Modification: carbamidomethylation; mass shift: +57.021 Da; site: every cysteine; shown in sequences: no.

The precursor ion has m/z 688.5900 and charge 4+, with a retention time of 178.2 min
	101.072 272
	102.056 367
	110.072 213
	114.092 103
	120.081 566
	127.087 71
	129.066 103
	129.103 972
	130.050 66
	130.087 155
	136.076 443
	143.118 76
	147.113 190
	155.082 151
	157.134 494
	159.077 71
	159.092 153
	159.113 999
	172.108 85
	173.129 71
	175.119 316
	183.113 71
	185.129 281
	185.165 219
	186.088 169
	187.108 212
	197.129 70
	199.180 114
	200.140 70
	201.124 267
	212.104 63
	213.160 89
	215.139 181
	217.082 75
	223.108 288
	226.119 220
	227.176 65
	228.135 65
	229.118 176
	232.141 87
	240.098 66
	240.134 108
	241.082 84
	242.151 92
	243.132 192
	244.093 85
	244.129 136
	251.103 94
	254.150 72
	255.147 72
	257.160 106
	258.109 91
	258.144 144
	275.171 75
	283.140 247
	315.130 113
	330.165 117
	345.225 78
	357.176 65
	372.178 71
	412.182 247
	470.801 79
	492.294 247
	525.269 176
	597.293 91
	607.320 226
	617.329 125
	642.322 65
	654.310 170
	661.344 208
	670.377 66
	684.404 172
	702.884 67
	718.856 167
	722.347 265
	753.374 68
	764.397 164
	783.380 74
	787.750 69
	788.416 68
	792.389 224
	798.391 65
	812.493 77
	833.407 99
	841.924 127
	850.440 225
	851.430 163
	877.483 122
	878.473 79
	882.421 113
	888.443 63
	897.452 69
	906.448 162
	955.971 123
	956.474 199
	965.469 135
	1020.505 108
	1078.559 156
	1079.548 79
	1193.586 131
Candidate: SVPGQ(deam)ELEVEVFDKDLDKDDFLGR
Confidence: 80%
Other contenders: SVPGQELEVEVFDKDLDKDDFLGR via the M+1 peak 15%
Deamidation and a 13C precursor both add about 1 Da.
Source protein: Extended synaptotagmin-1 (ESYT1, Q9BSJ8)
Residues: 710-733
Peak annotations (top candidate): immonium E = 102.056 | immonium F = 120.081 | a2 = 159.113 | y1 = 175.119 | b2 = 187.108 | y2 = 232.141 | int VPG = 254.150 | y3 = 345.225 | int Q(deam)EL = 372.178 | y4 = 492.294 | y10^2+ = 597.293 | y5 = 607.320 | y11^2+ = 661.344 | y12^2+ = 718.856 | y6 = 722.347 | y13-18^2+ = 783.380 | y13^2+ = 792.389 | y7-17 = 833.407 | y14^2+ = 841.924 | y7 = 850.440 | y15-18^2+ = 897.452 | y15^2+ = 906.448 | y16^2+ = 955.971 | y16^2+ isotope = 956.474 | y8 = 965.469 | y17^2+ = 1020.505 | y9 = 1078.559 | y10 = 1193.586

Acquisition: Organism(s): Homo sapiens. Conditions of this sample: material: peripheral blood mononuclear cells; treatment: untreated control; extract: cytoplasmic proteins; method: LC-MS/MS, Q Exactive. These are HCD spectra.